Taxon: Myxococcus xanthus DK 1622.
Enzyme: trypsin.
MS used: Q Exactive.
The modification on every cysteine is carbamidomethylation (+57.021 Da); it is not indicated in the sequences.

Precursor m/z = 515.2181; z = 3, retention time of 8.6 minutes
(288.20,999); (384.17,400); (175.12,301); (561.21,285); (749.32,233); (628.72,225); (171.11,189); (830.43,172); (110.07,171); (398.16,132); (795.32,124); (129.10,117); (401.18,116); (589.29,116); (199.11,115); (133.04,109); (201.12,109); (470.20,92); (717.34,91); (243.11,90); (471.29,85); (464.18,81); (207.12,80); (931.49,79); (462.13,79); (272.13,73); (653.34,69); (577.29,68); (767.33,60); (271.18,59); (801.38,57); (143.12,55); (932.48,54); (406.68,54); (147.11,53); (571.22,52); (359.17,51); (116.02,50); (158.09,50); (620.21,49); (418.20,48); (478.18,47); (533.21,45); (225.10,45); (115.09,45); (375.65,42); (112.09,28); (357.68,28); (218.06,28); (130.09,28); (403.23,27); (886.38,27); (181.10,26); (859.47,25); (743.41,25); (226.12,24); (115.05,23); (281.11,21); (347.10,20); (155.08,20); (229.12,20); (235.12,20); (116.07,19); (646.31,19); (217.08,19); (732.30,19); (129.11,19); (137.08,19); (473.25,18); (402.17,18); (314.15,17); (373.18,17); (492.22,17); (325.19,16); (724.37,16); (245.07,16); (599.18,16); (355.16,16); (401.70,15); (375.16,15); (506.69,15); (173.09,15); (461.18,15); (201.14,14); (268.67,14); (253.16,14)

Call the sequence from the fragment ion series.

The precursor at m/z 515.2181, charge 3+, has a neutral mass of 1542.632 Da.

Series: y; read from: C-terminus; start: water plus a proton (19.018):
y1 175.12: +156.10 = R
y2 288.20: +113.08 = L/I
y3 403.23: +115.03 = D
y? 589.29: +186.06 = possibly W, or A + D, or E + G (order not shown)
y? 749.32: +160.03 = C(+57.02)
y? 886.38: +137.06 = H
Delta mass, final y ion to intact peptide (MH+): 657.26 = a gap that this step does not resolve

b series, read from the N-terminus, beginning at a proton (1.007):
b2 272.13: +271.12 = possibly D + R (order not shown)
b3 401.18: +129.05 = E
b4 561.21: +160.03 = C(+57.02)
b6 795.32: +234.11 = possibly A + Y, or F + S, or H + P (order not shown)

From b 561.21, y 886.38 and the neutral mass: 97.06 = P

Reading, N- to C-terminus: <gap 271.12>ECPHC<gap 186.06>DLR (unresolved stretches are given as masses). Read L as L or I.

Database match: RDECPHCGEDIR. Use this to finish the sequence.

The gap of 271.12 is RD, calculated 271.128.
The gap of 186.06 is GE, calculated 186.064.
The peptide's calculated mass is 1542.630 Da.

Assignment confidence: very strong, 99%
Fragment matches: 110.07 -> immonium H; 112.09 -> immonium R-NH3; 129.11 -> a1; 133.04 -> immonium C(cam); 158.09 -> y1-NH3; 175.12 -> y1; 201.12 -> int. DI-CO; 207.12 -> int. PH-CO; 217.08 -> int. DE-CO; 218.06 -> int. CG; 229.12 -> int. DI; 235.12 -> int. PH; 245.07 -> int. DE; 271.18 -> y2-NH3; 272.13 -> b2; 281.11 -> b4^2; 288.20 -> y2; 347.10 -> int. CGE; 373.18 -> a3; 375.16 -> y6^2; 398.16 -> b6^2; 401.18 -> b3; 403.23 -> y3; 462.13 -> int. CGED; 478.18 -> b7^2; 492.22 -> y8^2; 506.69 -> b8^2; 533.21 -> a4; 561.21 -> b4; 571.22 -> b9^2; 589.29 -> y5; 620.21 -> b10-NH3^2; 628.72 -> b10^2; 732.30 -> y6-NH3; 749.32 -> y6; 767.33 -> a6; 795.32 -> b6; 886.38 -> y7